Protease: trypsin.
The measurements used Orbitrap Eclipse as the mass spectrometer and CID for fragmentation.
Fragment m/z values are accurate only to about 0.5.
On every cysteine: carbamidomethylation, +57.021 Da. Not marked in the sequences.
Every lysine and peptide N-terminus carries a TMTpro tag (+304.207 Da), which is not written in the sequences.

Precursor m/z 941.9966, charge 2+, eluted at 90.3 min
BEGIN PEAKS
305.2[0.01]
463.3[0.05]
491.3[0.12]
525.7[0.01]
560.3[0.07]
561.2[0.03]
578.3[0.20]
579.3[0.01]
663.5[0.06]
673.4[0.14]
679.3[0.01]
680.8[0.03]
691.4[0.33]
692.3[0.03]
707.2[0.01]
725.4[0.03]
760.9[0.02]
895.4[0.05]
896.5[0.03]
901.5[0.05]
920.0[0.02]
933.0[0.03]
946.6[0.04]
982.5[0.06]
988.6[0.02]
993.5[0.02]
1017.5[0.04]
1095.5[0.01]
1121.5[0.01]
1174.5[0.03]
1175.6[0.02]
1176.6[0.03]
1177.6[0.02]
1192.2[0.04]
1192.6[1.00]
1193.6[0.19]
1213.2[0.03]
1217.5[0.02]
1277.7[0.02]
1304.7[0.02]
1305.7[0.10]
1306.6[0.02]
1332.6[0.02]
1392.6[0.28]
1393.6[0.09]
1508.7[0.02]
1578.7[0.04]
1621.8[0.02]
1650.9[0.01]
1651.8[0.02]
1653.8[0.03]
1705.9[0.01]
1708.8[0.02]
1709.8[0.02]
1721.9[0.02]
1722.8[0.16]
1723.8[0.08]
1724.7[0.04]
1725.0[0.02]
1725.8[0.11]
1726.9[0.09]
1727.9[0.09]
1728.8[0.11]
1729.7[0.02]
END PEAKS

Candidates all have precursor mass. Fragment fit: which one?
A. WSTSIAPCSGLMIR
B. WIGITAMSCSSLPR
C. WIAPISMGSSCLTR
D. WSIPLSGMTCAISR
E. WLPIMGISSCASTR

D = WSIPLSGMTCAISR. How many b and y ions does each candidate match? 7 for A, 4 for B, 3 for C, 17 for D and 3 for E.

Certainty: firm
Peak assignments: 1192.6 [y11], 691.4 [b3], 1392.6 [y13], 578.3 [b2], 1193.6 [y11 isotope], 673.4 [b3-H2O], 491.3 [b1], 1305.7 [y12], 1393.6 [y13 isotope], 560.3 [b2-H2O], 663.5 [a3], 982.5 [y9], 463.3 [a1], 901.5 [b5], 895.4 [y8], 561.2 [b2-H2O isotope], 1176.6 [b8], 1174.5 [y11-H2O], 896.5 [y8 isotope], 692.3 [b3 isotope], 933.0 [precursor-H2O^2+], 1306.6 [y12 isotope], 1508.7 [b11], 988.6 [b6], 1277.7 [b9], 1177.6 [b8 isotope], 579.3 [b2 isotope]